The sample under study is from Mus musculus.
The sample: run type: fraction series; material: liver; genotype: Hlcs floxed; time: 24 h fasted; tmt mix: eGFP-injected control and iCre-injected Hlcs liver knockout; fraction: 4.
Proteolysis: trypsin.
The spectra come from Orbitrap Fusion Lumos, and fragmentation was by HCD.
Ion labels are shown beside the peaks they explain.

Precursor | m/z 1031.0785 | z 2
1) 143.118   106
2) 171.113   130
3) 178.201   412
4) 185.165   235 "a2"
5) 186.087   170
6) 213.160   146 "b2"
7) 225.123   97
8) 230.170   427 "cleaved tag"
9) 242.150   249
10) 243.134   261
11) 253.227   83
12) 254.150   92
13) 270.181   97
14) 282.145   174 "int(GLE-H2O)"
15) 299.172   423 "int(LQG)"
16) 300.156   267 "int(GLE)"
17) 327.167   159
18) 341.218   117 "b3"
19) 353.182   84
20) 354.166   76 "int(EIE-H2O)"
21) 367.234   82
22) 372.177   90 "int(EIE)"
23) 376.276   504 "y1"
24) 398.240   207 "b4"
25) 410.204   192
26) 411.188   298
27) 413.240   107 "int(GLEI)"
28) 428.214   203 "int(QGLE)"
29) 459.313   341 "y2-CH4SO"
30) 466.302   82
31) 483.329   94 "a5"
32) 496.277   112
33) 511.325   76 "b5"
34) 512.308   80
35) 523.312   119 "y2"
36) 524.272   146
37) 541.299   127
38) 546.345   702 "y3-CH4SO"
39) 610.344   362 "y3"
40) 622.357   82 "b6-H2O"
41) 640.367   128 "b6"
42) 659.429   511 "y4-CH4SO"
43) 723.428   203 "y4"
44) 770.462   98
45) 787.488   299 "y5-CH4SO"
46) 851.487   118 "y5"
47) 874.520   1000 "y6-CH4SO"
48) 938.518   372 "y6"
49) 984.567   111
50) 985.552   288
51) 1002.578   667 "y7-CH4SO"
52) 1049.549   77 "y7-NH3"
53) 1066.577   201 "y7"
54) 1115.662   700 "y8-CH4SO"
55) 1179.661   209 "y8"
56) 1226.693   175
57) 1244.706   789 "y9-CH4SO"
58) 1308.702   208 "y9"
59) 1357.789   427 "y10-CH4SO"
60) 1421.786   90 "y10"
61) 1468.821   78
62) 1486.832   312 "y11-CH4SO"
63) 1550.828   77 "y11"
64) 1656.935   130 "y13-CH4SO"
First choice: VLQGLEIELQSQLSM(ox)K(tmt), 99%
Mods: oxidation on M15 and a TMT 6/10/11-plex tag on K16
Chemical formula: C87[13C]4H158N21[15N]O29S
Error: +1.7 ppm
Share of listed intensity explained: 75%
Backbone bonds with an ion: 14 of 15